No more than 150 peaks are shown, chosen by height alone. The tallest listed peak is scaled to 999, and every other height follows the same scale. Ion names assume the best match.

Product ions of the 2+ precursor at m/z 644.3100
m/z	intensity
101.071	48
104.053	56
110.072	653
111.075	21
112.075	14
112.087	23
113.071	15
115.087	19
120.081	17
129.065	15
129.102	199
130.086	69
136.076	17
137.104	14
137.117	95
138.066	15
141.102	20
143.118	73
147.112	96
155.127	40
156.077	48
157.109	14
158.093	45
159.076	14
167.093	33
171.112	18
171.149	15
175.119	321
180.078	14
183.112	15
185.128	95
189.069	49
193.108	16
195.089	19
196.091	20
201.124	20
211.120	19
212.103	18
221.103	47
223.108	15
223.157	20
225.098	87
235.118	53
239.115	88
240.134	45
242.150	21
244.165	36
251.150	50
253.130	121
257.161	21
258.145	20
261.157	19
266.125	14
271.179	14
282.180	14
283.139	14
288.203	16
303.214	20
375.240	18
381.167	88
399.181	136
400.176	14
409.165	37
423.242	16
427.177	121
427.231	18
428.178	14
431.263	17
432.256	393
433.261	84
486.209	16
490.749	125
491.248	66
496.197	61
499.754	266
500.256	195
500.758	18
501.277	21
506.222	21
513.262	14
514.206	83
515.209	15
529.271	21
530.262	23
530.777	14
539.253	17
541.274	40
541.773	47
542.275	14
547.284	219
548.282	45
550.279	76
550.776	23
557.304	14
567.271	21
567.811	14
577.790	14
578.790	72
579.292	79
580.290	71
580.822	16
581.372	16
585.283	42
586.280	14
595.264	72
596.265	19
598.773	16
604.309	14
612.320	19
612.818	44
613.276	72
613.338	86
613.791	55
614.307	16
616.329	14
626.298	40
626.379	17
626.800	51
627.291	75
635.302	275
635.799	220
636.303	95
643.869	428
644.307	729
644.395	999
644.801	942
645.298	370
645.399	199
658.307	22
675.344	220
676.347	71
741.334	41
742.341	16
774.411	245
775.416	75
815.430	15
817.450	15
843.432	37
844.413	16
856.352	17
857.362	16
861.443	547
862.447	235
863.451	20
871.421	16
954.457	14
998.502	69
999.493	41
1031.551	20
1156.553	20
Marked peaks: 175.12: y1 | 432.26: y4 | 547.28: y5 | 675.34: y6 | 774.41: y7 | 861.44: y8 | 998.50: y9 | 499.75: y9^2 | 550.28: y10^2 | 578.79: y11^2 | 189.07: b2 | 427.18: b4 | 514.21: b5 | 613.28: b6 | 741.33: b7 | 157.11: y1-H2O | 158.09: y1-NH3 | 257.16: y2-NH3 | 529.27: y5-H2O | 530.26: y5-NH3 | 843.43: y8-H2O | 844.41: y8-NH3 | 490.75: y9-H2O^2 | 541.27: y10-H2O^2 | 409.17: b4-H2O | 496.20: b5-H2O | 595.26: b6-H2O | 399.18: a4 | 585.28: a6 | 635.30: precursor-H2O^2 | 644.31: precursor^2 | 159.08: GT internal | 183.11: TV-H2O internal | 201.12: TV internal | 211.12: TH-CO internal | 221.10: TH-H2O internal | 225.10: HS internal | 239.12: TH internal | 240.13: GTV-H2O internal | 258.15: GTV internal | 101.07: imm(Q) | 104.05: imm(M) | 110.07: imm(H) | 112.09: imm(R-NH3) | 111.08: imm(H) isotope | 428.18: b4 isotope | 433.26: y4 isotope | 491.25: y9-H2O^2 isotope | 500.26: y9^2 isotope | 500.76: y9^2 2nd isotope | 515.21: b5 isotope | 541.77: y10-H2O^2 isotope | 542.28: y10-H2O^2 2nd isotope | 548.28: y5 isotope | 550.78: y10^2 isotope | 579.29: y11^2 isotope | 596.27: b6-H2O isotope | 635.80: precursor-H2O^2 isotope | 636.30: precursor-H2O^2 2nd isotope | 676.35: y6 isotope | 742.34: b7 isotope | 775.42: y7 isotope | 862.45: y8 isotope | 863.45: y8 2nd isotope
Shortlist: {"MGTHSVQN(+0.98)GTVR": 0.99}
PTMs: deamidation on N8 | Elemental formula: C51H86N18O19S | Source protein: Rho GTPase-activating protein 24 (ARHGAP24, Q8N264) | Taxon: Homo sapiens | Precursor neutral mass: 1286.605 Da | Residues the ladder does not order: G9-V11

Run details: Source organism: Homo sapiens. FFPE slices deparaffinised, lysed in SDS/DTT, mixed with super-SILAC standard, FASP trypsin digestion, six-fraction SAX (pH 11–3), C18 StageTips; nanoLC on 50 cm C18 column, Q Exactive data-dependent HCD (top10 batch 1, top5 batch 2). Proteolysis was carried out with trypsin. Fragmentation: HCD.